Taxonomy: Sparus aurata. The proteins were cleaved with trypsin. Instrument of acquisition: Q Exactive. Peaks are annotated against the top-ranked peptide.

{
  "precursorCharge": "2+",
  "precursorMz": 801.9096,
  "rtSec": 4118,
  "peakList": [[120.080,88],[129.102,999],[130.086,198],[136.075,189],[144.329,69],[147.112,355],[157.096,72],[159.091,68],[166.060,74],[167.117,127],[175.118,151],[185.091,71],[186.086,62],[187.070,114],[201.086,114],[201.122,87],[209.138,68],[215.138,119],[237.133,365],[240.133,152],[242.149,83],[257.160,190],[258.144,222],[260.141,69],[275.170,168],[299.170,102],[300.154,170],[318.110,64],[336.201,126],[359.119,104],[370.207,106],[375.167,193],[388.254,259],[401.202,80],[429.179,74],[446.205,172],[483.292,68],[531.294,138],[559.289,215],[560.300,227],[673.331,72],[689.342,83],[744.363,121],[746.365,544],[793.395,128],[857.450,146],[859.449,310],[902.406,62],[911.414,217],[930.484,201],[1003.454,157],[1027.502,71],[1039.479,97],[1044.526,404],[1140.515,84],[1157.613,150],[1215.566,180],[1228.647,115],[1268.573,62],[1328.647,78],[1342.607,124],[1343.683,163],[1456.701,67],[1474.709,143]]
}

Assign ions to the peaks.
mz,ion
147.112,y1 +K
275.170,y2 +Q
388.254,y3 +L
560.300,y5 +GD
689.342,y6 +E
746.365,y7 +G
859.449,y8 +L
930.484,y9 +A
1044.526,y10 +N
1157.613,y11 +I
1228.647,y12 +A
1343.683,y13 +D
1474.709,y14 +M
260.141,b2 +KM
375.167,b3 +D
446.205,b4 +A
559.289,b5 +I
673.331,b6 +N
744.363,b7 +A
857.450,b8 +L
1215.566,b12
1328.647,b13 +L
1456.701,b14 +Q
129.102,y1-H2O
130.086,y1-NH3
257.160,y2-H2O
258.144,y2-NH3
1027.502,y10-NH3
429.179,b4-NH3
531.294,a5
793.395,p-NH3++
186.086,int NA
187.070,int DA
242.149,int LQ
299.170,int AIN
300.154,int DAI
318.110,int MDA
359.119,int GEGD
370.207,int AINA

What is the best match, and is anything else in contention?
KMDAINALGEGDLQK
Posterior probability: 0.99

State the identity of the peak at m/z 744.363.
m/z 744.363 is identified as b7, representing the first 7 residues (KMDAINA), charge 1+.